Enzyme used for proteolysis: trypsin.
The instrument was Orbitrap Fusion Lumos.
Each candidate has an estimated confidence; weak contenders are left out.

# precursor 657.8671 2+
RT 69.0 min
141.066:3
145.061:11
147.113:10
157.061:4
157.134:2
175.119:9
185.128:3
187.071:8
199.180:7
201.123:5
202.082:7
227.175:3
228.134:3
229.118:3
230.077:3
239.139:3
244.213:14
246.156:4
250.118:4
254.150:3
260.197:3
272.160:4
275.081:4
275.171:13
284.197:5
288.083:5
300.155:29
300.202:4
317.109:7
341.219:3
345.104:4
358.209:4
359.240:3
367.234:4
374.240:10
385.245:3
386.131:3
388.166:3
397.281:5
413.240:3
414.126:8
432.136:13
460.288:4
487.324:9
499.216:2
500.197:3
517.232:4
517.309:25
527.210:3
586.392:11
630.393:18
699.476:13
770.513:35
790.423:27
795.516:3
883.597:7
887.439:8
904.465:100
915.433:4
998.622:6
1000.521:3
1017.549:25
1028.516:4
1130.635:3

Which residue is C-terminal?
Lysine, symbol K.

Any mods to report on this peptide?
Negative.

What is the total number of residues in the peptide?
A total of 14 residues.

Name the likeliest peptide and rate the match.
{"SGGDDIAIVLVGAK": 0.99}

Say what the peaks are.
145.061: b2, 147.113: y1, 201.123: y2-NH3, 202.082: b3, 228.134: VGA internal, 230.077: GGD internal, 275.171: y3, 284.197: AIV internal, 288.083: GDD internal, 317.109: b4, 341.219: LVGA internal, 345.104: GGDD internal, 374.240: y4, 397.281: IAIV internal, 414.126: b5-H2O, 432.136: b5, 487.324: y5, 527.210: b6-H2O, 586.392: y6, 699.476: y7, 770.513: y8, 883.597: y9, 998.622: y10
Likely co-fragmented peptide: ADLINC[+57.0215]LGTIAR/2 at m/z 658.86, with 175.119: y1, 187.071: b2, 246.156: y2, 300.155: b3, 359.240: y3, 413.240: b4, 460.288: y4, 517.309: y5, 630.393: y6, 790.423: y7, 904.465: y8, 1017.549: y9, 1130.635: y10